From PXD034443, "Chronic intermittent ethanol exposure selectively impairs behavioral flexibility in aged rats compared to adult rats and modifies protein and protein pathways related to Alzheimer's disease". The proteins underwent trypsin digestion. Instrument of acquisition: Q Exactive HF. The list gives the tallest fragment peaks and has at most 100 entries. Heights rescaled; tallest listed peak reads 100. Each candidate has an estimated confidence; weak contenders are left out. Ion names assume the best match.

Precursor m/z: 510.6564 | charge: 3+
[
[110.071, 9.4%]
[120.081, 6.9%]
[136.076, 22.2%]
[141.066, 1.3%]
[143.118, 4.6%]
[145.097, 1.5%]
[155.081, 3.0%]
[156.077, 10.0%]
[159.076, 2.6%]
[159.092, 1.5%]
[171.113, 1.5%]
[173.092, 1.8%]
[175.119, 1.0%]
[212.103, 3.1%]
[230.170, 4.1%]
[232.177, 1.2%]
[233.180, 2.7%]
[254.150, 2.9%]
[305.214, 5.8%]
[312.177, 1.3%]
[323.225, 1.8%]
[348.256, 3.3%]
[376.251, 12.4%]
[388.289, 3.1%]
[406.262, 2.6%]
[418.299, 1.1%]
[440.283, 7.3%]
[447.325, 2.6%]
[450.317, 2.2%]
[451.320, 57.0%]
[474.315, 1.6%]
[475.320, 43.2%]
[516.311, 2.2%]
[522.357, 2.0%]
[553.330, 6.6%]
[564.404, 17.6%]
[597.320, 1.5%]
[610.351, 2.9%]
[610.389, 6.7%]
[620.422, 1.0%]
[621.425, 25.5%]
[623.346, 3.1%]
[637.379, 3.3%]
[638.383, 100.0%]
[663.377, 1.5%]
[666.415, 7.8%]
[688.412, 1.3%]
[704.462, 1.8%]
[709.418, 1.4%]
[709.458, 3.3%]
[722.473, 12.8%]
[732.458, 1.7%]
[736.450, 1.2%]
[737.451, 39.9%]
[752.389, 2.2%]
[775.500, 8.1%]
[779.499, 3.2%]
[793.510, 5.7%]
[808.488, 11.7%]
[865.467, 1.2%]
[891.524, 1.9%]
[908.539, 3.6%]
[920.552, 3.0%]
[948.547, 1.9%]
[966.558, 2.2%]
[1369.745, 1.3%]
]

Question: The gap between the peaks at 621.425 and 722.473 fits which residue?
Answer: Observed difference: 101.048. Matching residue: threonine (T). Residue mass: 101.048.

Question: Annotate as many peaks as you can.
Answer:
451.320  y_1 +K[TMTpro]
564.404  y_2 +L
621.425  y_3 +G
722.473  y_4 +T
793.510  y_5 +A
376.251  b_1 +[TMTpro]-A
475.320  b_2 +V
638.383  b_3 +Y
737.451  b_4 +V
808.488  b_5 +A
966.558  b_7 +TG
704.462  y_4-H2O
775.500  y_5-H2O
891.524  b_6-H2O
948.547  b_7-H2O
348.256  a_1
447.325  a_2
610.389  a_3
709.458  a_4
141.066  internal-TG-H2O
143.118  internal-VA-CO
145.097  internal-AT-CO
155.081  internal-AT-H2O
159.076  internal-TG
171.113  internal-VA
173.092  internal-AT
136.076  Imm-Y
305.214  intact tag

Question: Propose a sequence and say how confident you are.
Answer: [TMTpro]-AVYVATGLK[TMTpro]
Probability: 0.99
Close rivals: nothing close